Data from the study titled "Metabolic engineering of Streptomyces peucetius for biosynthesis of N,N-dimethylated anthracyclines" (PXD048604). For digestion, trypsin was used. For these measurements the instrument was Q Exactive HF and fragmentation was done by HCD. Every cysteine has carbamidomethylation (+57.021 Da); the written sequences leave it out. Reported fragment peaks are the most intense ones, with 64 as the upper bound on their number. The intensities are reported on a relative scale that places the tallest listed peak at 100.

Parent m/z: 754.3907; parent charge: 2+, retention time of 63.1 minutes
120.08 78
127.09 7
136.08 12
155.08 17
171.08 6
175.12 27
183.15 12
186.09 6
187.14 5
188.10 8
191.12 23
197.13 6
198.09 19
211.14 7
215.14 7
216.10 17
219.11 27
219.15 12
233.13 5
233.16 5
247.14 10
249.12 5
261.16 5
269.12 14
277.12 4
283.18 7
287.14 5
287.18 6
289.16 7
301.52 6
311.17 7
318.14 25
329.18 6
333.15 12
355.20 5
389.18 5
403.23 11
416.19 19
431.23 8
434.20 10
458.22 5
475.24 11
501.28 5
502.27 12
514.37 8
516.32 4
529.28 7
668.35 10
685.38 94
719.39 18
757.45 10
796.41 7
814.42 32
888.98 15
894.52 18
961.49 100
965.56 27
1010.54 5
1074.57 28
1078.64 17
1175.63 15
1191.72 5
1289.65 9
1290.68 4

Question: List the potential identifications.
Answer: FANTLFEPIWNR - 0.99

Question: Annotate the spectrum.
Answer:
120.08 → F immonium
175.12 → y1
183.15 → int(PI-CO)
186.09 → int(AN)
187.14 → int(TL-CO)
188.10 → int(NT-CO)
191.12 → a2
197.13 → int(TL-H2O)
198.09 → int(NT-H2O)
211.14 → int(PI)
215.14 → int(TL)
216.10 → int(NT)
219.11 → b2
233.16 → int(LF-CO)
249.12 → int(FE-CO)
261.16 → int(LF)
277.12 → int(FE)
289.16 → y2
311.17 → int(NTL-H2O)
329.18 → int(NTL)
333.15 → b3
416.19 → b4-H2O
434.20 → b4
458.22 → y3-NH3
475.24 → y3
529.28 → b5-H2O
668.35 → y5-NH3
685.38 → y5
796.41 → y6-H2O
814.42 → y6
961.49 → y7
1074.57 → y8
1175.63 → y9
1289.65 → y10

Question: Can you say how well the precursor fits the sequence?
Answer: Calculated m/z 754.3883 implies an error of +3.2 ppm.

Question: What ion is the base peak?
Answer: m/z 961.49: y7, the last 7 residues (FEPIWNR), charge 1+.

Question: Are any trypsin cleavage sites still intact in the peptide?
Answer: Count: 0.